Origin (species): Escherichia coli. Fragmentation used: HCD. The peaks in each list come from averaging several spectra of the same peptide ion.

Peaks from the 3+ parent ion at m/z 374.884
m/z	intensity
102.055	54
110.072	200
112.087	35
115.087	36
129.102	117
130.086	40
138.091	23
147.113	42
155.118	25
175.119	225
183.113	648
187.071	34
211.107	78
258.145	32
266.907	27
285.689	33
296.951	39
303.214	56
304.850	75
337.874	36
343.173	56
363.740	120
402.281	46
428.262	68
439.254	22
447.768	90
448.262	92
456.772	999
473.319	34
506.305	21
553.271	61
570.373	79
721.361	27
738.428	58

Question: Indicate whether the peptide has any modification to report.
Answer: Yes. Present: cyclisation to pyroglutamate on E1.

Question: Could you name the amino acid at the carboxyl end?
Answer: Arginine, i.e. R.

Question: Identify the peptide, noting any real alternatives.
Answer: E[Glu->pyro-Glu]VGERPAVKR
Estimated probability: 0.99
Runners-up: -

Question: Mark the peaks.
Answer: y1 at 175.119, y2 at 303.214, y3 at 402.281, y4 at 473.319, y5 at 570.373, y5^2+ at 285.689, y6^2+ at 363.740, y7^2+ at 428.262, y8^2+ at 456.772, y8^3+ at 304.850, y9^2+ at 506.305, y9^3+ at 337.874, b2 at 211.107, b5 at 553.271, b7 at 721.361, y8-H2O^2+ at 447.768, y8-NH3^2+ at 448.262, a2 at 183.113, int GE at 187.071, int GER at 343.173, imm E at 102.055, imm R-NH3 at 112.087